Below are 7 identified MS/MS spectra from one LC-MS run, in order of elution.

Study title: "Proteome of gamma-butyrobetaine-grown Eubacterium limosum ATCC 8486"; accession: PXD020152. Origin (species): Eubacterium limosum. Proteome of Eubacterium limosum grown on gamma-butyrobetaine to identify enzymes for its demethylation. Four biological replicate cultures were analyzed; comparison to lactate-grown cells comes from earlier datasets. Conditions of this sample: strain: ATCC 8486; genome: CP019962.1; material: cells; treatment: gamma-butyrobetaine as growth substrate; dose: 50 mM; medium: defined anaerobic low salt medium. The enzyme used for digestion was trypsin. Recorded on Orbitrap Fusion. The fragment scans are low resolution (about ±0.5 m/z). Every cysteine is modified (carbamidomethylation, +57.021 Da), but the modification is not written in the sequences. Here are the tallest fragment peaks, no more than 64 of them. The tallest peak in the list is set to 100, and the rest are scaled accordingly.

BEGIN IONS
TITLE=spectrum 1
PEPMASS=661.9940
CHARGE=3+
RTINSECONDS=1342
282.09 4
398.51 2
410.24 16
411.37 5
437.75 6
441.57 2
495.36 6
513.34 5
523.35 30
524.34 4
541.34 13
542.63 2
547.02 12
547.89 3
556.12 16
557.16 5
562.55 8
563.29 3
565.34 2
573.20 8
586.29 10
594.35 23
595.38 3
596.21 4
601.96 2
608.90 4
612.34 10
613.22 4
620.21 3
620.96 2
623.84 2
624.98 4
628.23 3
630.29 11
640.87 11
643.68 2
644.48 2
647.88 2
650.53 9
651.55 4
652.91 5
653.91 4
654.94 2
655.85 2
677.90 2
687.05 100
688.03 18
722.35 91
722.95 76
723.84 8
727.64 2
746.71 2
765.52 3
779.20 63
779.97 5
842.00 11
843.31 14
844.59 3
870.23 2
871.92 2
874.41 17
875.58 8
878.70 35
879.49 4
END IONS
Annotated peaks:
mz,ion
874.41,y9+
573.20,y12++ +GGR
630.29,y14++ +GG
687.05,y16++ +GG
722.35,y17++ +A
779.20,y18++ +I
843.31,y19++ +Q
878.70,y20++ +A
586.29,y20+++
541.34,b5+
612.34,b6+ +A
556.12,b13++
410.24,b4-H2O+
523.35,b5-H2O+
594.35,b6-H2O+
547.02,b13-H2O++
411.37,b4-H2O+ M+1
595.38,b6-H2O+ M+1
613.22,b6+ M+1
875.58,y9+ M+1
Match: EVAQIAGGGGGGRPDMAQAGGK
Assignment confidence: high
Modified residues: none
Formula: C80H134N28O29S
Explained intensity: 66%
Bonds covered: 8 of 21
Residues the ladder does not order: E1-V2, G11-R13, P14-K22

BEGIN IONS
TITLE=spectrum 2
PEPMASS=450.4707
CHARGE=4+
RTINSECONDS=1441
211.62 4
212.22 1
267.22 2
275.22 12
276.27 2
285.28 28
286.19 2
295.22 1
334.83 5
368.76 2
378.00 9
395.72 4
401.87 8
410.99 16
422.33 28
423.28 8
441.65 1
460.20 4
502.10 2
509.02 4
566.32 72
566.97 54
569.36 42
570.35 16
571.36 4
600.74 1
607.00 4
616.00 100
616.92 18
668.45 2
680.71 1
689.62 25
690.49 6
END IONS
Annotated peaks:
mz,ion
275.22,y3+ +GAK
422.33,y4+ +F
211.62,y4++
569.36,y5+ +F
285.28,y5++
668.45,y6+ +V
566.32,b9++
616.00,b10++ +V
410.99,b10+++
689.62,b11++ +F
607.00,b10-H2O++
378.00,b9+++ or b6-H2O++
423.28,y4+ M+1
570.35,y5+ M+1
Match: TKEQERDDEVFFGAK
Assignment confidence: high
Modified residues: none
Formula: C78H119N21O28
Explained intensity: 75%
Bonds covered: 4 of 14
Residues the ladder does not order: T1-E9, G13-K15

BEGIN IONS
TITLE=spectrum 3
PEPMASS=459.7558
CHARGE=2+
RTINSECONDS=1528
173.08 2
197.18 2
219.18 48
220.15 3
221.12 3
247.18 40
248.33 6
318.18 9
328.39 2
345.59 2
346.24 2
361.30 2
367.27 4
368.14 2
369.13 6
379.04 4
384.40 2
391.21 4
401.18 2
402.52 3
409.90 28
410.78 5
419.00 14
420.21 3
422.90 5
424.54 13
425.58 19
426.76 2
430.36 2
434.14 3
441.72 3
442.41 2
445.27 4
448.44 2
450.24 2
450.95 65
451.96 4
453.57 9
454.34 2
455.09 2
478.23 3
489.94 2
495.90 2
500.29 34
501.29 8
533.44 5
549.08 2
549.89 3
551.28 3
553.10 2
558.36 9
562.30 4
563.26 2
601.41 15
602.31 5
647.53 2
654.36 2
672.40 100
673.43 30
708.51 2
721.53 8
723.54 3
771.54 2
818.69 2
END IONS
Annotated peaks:
mz,ion
500.29,y4+
601.41,y5+ +T
672.40,y6+ +A
247.18,b2+ +FV
318.18,b3+ +A
401.18,b4-H2O+
219.18,a2+
391.21,a4+
450.95,p-H2O++
501.29,y4+ M+1
602.31,y5+ M+1
673.43,y6+ M+1
Match: FVATPLDR
Assignment confidence: very high
Modified residues: none
Formula: C42H67N11O12
Explained intensity: 62%
Bonds covered: 3 of 7
Residues the ladder does not order: F1-V2, P5-R8

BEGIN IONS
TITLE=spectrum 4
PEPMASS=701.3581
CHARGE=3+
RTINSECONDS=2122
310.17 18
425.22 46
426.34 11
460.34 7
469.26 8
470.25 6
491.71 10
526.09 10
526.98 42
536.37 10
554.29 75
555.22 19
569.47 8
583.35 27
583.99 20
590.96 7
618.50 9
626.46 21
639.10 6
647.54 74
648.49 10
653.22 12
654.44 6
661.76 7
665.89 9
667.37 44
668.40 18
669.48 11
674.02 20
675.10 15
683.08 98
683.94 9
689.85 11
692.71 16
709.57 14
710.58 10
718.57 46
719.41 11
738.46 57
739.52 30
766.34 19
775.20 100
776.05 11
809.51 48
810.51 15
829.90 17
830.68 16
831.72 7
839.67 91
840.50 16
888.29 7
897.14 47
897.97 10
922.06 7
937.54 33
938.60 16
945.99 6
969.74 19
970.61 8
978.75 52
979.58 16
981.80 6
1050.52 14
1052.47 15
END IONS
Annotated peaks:
mz,ion
310.17,y2+ +YK
425.22,y3+ +D
554.29,y4+ +E
667.37,y5+ +I
738.46,y6+ +A
809.51,y7+ +A
937.54,y8+ +Q
469.26,y8++
1050.52,y9+ +I
526.09,y9++
1052.47,b10+
526.98,b10++
583.35,b11++ +I
647.54,b12++ +Q
683.08,b13++ +A
718.57,b14++ +A
775.20,b15++ +I
839.67,b16++ +E
897.14,b17++ +D
978.75,b18++ +Y
674.02,b13-H2O++
709.57,b14-H2O++
969.74,b18-H2O++
426.34,y3+ M+1
555.22,y4+ M+1
668.40,y5+ M+1
739.52,y6+ M+1
810.51,y7+ M+1
938.60,y8+ M+1
Match: IHCSVLAAEAIQAAIEDYK
Assignment confidence: very high
Modified residues: only the fixed ones
Formula: C92H148N24O30S
Explained intensity: 74%
Bonds covered: 9 of 18
Residues the ladder does not order: I1-A10

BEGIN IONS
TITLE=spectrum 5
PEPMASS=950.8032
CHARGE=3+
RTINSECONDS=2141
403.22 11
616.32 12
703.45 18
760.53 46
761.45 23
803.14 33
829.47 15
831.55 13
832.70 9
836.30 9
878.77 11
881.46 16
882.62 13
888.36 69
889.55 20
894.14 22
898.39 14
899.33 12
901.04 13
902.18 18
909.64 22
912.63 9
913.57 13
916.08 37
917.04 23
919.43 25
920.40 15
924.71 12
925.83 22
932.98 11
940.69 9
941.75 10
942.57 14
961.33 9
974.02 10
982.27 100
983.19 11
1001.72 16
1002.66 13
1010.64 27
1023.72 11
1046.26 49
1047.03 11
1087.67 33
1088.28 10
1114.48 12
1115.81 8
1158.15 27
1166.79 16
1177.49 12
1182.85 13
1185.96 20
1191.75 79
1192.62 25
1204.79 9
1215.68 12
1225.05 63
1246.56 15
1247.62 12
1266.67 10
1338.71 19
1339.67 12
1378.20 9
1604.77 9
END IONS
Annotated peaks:
mz,ion
403.22,y3+ +VER
616.32,y5+ +NV
703.45,y6+ +S
760.53,y7+ +G
831.55,y8+ +A
888.36,y9+ +G
1115.81,y11+ +NL
1246.56,y12+ +M
902.18,y17++
1087.67,y22++
1204.79,y24++ +SF
1177.49,b12+
1604.77,b16+
803.14,b16++
925.83,b18++ +MN
982.27,b19++ +L
1010.64,b20++ +G
1046.26,b21++ +A
1225.05,b25++
1338.71,b27++ +VE
1215.68,b25-H2O++
1001.72,y10+ or b20-H2O++
761.45,y7+ M+1
832.70,y8+ M+1
889.55,y9+ M+1
1247.62,y12+ M+1
Match: LEVTSFSGGGIEAENLMNLGAGSNVVER
Assignment confidence: very high
Modified residues: none
Formula: C120H196N34O44S
Explained intensity: 52%
Bonds covered: 14 of 27
Residues the ladder does not order: L1-T4, S5-F6, S7-I11, A13-L16, N24-V25, V26-E27

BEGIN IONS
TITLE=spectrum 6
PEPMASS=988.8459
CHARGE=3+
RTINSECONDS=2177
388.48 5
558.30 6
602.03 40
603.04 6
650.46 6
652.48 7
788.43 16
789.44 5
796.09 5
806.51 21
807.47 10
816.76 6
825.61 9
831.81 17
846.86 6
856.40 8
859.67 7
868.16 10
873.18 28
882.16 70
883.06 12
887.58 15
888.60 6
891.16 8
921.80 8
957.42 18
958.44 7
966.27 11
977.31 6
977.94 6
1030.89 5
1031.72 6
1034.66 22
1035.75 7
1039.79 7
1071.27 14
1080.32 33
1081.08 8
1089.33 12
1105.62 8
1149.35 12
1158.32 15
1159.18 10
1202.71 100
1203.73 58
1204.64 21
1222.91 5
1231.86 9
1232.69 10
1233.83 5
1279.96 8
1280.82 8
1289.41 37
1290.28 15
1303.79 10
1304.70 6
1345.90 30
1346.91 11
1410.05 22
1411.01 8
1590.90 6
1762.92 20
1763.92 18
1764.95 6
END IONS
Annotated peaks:
mz,ion
388.48,y3+ +IQK
558.30,y5+ +GI
788.43,y7+ +DD
887.58,y8+ +V
1034.66,y9+ +F
1105.62,y10+ +A
1202.71,y11+ +P
602.03,y11++
1303.79,y12+ +T
652.48,y12++
1031.72,y19++
1080.32,y20++ +P
1158.32,y22++ +GV
1231.86,y23++ +F
650.46,b5+
806.51,b7+ +GV
1590.90,b14+
796.09,b14++
831.81,b15++ +A
1762.92,b16+ +T
882.16,b16++
966.27,b18++ +PA
1039.79,b19++ +F
1089.33,b20++ +V
1232.69,b23++ +DDG
1289.41,b24++ +I
1345.90,b25++ +I
1410.05,b26++ +Q
1071.27,y20-H2O++
1149.35,y22-H2O++
873.18,b16-H2O++
789.44,y7+ M+1
807.47,b7+ M+1
888.60,y8+ M+1
1035.75,y9+ M+1
1203.73,y11+ M+1
1304.70,y12+ M+1
1763.92,b16+ M+1
Match: YIILFGVPDEKDAEATPAFVDDGIIQK
Assignment confidence: very high
Modified residues: none
Formula: C137H210N30O43
Explained intensity: 76%
Bonds covered: 16 of 26
Residues the ladder does not order: Y1-L4, G6-V7, D9-E14

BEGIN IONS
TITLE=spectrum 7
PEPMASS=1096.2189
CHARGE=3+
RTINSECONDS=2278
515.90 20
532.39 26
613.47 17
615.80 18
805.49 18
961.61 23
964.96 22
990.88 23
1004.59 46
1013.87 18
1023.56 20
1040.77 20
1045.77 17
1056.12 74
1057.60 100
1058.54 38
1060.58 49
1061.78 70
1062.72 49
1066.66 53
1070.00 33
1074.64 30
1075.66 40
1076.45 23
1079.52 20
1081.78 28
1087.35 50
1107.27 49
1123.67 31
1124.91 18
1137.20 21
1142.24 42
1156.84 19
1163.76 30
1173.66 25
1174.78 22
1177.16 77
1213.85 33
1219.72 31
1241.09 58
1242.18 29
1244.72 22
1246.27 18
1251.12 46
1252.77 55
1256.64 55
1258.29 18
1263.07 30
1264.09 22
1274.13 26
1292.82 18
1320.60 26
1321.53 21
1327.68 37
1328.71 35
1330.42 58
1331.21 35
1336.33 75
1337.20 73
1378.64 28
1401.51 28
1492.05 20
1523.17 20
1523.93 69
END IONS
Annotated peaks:
mz,ion
532.39,y4+
805.49,y7+ +MAA
1004.59,y10+ +GAA
1107.27,y21++
1163.76,y22++ +I
1263.07,y24++ +VV
1523.17,y29++
961.61,b9+
1074.64,b10+ +I
1173.66,b11+ +V
964.96,b17++
1142.24,b21++
1378.64,b27++
1492.05,b29++ +VE
Match: IQAETGYVVIVPEHYEVANAVGAAMAAVEER
Assignment confidence: high
Modified residues: none
Formula: C145H228N38O47S
Explained intensity: 18%
Bonds covered: 10 of 30
Residues the ladder does not order: I1-Q2, A3-Y7, P12-V17, A18-V21, G22-A24, M25-A27, V28-E29, E30-R31